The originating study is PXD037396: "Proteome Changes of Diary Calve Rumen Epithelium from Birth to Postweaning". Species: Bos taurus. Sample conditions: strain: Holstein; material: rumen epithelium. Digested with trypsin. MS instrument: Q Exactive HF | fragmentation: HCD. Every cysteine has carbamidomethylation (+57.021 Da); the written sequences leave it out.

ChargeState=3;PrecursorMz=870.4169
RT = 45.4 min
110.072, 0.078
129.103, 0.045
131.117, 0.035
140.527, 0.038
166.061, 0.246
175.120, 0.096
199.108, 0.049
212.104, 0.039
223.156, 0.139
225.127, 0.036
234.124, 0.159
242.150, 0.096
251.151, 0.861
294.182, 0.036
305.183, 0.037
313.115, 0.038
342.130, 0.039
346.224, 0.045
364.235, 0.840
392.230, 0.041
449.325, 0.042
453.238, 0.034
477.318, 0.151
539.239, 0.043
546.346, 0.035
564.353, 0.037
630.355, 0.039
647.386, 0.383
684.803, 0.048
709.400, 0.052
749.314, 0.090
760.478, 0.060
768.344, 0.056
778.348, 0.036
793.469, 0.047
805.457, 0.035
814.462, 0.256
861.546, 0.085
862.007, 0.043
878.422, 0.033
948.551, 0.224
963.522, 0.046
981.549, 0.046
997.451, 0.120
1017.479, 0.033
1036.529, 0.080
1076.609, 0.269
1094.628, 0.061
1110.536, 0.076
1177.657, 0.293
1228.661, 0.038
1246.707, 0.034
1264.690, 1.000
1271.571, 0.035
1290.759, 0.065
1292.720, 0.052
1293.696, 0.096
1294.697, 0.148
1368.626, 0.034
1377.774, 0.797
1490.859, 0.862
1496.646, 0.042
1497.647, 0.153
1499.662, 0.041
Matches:
1. AAMGAGISHM(ox)NDLTIIQTTQGFCR: 0.40
2. AAM(ox)GAGISHMNDLTIIQTTQGFCR: 0.20
3. anything else: 0.40
Same sequence; the site is what is uncertain.
Assigned peaks (first sequence): 110.07 Imm-H; 175.12 y1; 539.24 y4; 684.80 b14-H2O²⁺; 768.34 y6; 997.45 y8; 1110.54 y9